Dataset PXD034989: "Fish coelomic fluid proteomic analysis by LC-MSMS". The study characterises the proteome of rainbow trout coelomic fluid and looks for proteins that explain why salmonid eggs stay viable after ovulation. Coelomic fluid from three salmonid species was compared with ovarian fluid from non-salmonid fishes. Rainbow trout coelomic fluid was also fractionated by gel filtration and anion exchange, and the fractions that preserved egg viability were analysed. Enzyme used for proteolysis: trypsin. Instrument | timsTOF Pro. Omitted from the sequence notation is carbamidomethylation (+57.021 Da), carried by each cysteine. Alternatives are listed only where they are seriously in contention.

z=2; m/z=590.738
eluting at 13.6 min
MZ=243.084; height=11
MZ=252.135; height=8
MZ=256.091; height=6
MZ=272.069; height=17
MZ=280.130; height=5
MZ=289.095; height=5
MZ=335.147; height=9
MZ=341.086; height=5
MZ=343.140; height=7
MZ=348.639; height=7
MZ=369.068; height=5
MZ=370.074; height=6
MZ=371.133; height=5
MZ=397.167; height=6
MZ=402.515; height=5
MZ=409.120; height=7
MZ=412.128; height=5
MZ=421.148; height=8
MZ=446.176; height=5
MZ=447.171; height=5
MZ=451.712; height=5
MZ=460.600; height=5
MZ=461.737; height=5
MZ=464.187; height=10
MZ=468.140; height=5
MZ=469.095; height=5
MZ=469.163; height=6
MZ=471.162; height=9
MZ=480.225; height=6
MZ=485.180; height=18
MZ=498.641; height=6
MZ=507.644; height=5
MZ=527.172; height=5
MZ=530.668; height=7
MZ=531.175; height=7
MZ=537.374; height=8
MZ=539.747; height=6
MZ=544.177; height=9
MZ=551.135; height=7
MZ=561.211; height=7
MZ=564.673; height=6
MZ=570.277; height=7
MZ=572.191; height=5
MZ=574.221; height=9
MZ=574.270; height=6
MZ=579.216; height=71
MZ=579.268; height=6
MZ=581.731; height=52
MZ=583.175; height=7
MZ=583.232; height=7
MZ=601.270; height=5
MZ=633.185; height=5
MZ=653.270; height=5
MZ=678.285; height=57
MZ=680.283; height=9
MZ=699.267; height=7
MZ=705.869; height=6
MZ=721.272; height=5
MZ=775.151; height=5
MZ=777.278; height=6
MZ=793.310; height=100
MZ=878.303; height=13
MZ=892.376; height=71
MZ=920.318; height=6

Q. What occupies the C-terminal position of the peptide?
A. That is arginine (R).

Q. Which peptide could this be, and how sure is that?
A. QCVDVDECR
Conf.: 99%

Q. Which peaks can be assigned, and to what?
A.
* 272.069 = b2-NH3+
* 289.095 = b2+
* 335.147 = y2+
* 371.133 = b3-NH3+
* 446.176 = y3-H2O+
* 464.187 = y3+
* 485.180 = b4-H2O+
* 561.211 = y4-H2O+
* 579.216 = y4+
* 581.731 = precursor-H2O++
* 678.285 = y5+
* 699.267 = b6-H2O+
* 793.310 = y6+
* 892.376 = y7+

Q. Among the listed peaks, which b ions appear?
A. b2.

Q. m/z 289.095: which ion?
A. Peak m/z 289.095 -> b2+: the first 2 residues (QC), charge 1+.